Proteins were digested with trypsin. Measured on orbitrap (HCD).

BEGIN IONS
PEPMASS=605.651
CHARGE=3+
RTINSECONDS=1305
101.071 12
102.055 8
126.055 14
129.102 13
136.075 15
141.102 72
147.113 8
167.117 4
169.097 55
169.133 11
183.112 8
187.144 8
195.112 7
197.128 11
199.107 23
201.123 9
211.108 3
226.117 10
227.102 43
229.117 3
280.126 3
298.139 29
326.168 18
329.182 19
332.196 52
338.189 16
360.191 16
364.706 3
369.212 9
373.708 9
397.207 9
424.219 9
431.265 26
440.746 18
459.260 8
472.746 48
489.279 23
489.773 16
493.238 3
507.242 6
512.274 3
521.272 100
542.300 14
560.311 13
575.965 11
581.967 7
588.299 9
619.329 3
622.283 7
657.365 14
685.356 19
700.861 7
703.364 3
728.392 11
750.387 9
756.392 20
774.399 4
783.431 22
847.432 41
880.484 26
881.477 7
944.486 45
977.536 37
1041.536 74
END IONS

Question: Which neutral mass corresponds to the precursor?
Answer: A neutral mass of 1813.931 Da follows from (m/z − 1.00728) × 3.

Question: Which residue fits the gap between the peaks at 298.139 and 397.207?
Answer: The gap is 99.068, which matches valine (V), residue mass 99.068.

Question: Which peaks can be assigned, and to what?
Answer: imm(Q) 101.07; imm(E) 102.06; y1-H2O 129.10; imm(Y) 136.08; a2 141.10; y1 147.11; internal PP-CO 167.12; b2 169.10; internal PP 195.11; internal PQ(+0.98)-CO 199.11; y2-NH3 201.12; internal PQ(+0.98) 227.10; internal Q(+0.98)V 229.12; b3-H2O 280.13; b3 298.14; internal PQ(+0.98)V 326.17; a4 369.21; b4 397.21; y7++ 424.22; y8-CH4SO++ 440.75; y8++ 472.75; y4 493.24; y9++ 521.27; y15+++ 581.97; y11-H2O++ 619.33; y5 622.28; y12-H2O++ 700.86; internal PQ(+0.98)VYTI 703.36; b7-H2O 756.39; b7 774.40; y7-CH4SO 783.43; y7 847.43; y8-CH4SO 880.48; y8 944.49; y9-CH4SO 977.54; y9 1041.54

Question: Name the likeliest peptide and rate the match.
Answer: APQ(+0.98)VYTIPPPKEQM(+15.99)AK
Match confidence: 99%